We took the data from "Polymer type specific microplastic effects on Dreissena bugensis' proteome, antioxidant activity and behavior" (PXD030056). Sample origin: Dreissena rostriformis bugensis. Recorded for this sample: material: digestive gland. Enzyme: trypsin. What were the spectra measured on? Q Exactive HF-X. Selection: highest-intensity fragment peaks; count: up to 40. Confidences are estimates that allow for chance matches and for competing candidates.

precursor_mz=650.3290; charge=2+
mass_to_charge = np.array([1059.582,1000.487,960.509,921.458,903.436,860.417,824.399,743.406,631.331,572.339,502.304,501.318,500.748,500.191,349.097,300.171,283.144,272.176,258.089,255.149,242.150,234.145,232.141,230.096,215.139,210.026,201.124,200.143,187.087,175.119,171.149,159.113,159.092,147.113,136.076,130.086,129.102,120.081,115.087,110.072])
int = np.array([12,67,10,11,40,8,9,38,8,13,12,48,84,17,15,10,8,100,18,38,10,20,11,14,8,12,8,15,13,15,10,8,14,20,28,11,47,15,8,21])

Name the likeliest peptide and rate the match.
WIPC[+57.0215]GNAPGLSK
Confidence in the match: 99%
Lower-ranked matches: none

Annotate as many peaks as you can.
129.102 -> y1-H2O+, 130.086 -> y1-NH3+, 147.113 -> y1+, 159.092 -> imm(W), 201.124 -> LS internal, 230.096 -> PC[+57.0215]-CO internal, 234.145 -> y2+, 258.089 -> PC[+57.0215] internal, 272.176 -> a2+, 300.171 -> b2+, 500.191 -> PC[+57.0215]GNA internal, 500.748 -> y10++, 572.339 -> y6+, 743.406 -> y8+, 903.436 -> y9+, 1000.487 -> y10+

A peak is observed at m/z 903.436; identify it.
The peak at m/z 903.436 is assigned to y9+, which represents the last 9 residues (CGNAPGLSK), charge 1+.

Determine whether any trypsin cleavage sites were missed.
Missed sites: 0.

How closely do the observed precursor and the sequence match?
The calculated m/z comes out at 650.3293, for an error of -0.5 ppm.

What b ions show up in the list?
b2.